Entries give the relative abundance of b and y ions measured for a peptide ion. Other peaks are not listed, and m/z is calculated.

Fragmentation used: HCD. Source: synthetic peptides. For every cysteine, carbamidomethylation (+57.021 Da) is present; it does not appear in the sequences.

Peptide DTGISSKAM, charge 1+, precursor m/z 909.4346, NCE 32
    picco 217.082: 13 b2
    picco 274.103: 68 b3
    picco 349.190: 76 y3
    picco 387.187: 53 b4
    picco 436.222: 51 y4
    picco 474.219: 48 b5
    picco 523.254: 67 y5
    picco 561.251: 26 b6
    picco 689.346: 16 b7
    picco 693.360: 13 y7
    picco 760.384: 100 b8
    picco 794.408: 17 y8

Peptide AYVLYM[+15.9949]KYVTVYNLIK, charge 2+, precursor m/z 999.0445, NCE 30
    picco 147.113: 23 y1
    picco 235.108: 63 b2
    picco 260.197: 20 y2
    picco 334.176: 100 b3
    picco 373.281: 7 y3
    picco 447.260: 35 b4
    picco 487.324: 9 y4
    picco 610.324: 22 b5
    picco 650.387: 36 y5
    picco 674.354: 8 b11^2+
    picco 757.359: 6 b6
    picco 775.918: 11 y12^2+
    picco 832.460: 42 y13^2+
    picco 850.503: 38 y7
    picco 869.450: 22 b14^2+
    picco 881.994: 27 y14^2+
    picco 949.572: 24 y8
    picco 1048.517: 8 b8
    picco 1112.635: 65 y9
    picco 1147.586: 10 b9
    picco 1240.730: 41 y10
    picco 1347.702: 7 b11
    picco 1387.765: 23 y11
    picco 1550.829: 19 y12

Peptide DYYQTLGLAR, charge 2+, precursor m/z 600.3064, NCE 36
    picco 175.119: 22 y1
    picco 246.156: 14 y2
    picco 279.098: 33 b2
    picco 359.240: 7 y3
    picco 416.262: 54 y4
    picco 442.161: 3 b3
    picco 529.346: 39 y5
    picco 630.393: 100 y6
    picco 758.452: 72 y7
    picco 921.515: 61 y8